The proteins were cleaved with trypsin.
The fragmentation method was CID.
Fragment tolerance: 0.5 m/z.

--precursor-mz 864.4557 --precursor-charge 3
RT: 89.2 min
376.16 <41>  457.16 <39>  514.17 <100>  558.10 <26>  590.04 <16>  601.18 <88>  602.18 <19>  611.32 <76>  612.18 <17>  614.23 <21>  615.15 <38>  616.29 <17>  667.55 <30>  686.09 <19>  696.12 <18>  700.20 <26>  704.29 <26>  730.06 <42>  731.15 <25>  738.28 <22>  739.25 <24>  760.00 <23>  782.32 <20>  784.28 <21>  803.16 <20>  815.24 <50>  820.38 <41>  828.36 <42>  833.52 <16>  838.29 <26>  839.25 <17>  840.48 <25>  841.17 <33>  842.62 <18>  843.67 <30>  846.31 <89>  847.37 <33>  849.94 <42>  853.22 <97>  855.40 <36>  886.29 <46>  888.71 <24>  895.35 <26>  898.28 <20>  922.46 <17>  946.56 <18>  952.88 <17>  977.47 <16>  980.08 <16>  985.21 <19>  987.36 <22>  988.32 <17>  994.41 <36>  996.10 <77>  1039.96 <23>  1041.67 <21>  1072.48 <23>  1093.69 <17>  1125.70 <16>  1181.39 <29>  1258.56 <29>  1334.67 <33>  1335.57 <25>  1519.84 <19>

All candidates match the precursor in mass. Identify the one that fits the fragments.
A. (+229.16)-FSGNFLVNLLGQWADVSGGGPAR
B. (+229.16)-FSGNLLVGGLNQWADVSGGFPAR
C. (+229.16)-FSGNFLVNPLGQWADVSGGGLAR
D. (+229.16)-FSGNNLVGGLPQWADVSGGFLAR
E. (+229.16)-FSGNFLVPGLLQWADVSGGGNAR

Pick A, (+229.16)-FSGNFLVNLLGQWADVSGGGPAR. Number of matched b and y ions: 13 for A, 1 for B, 3 for C, 2 for D and 3 for E.

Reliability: secure
What each peak is:
* 457.16 = y_5+
* 514.17 = y_6+
* 601.18 = y_7+
* 700.20 = y_8+
* 815.24 = y_9+
* 886.29 = y_10+
* 1072.48 = y_11+
* 686.09 = y_14++
* 782.32 = b_5+
* 895.35 = b_6+
* 994.41 = b_7+
* 1334.67 = b_10+
* 1519.84 = b_12+
* 853.22 = b_13++
* 946.56 = b_15++
* 996.10 = b_16++
* 1039.96 = b_17++
* 977.47 = b_7-NH3+
* 602.18 = y_7+ isotope
* 1335.57 = b_10+ isotope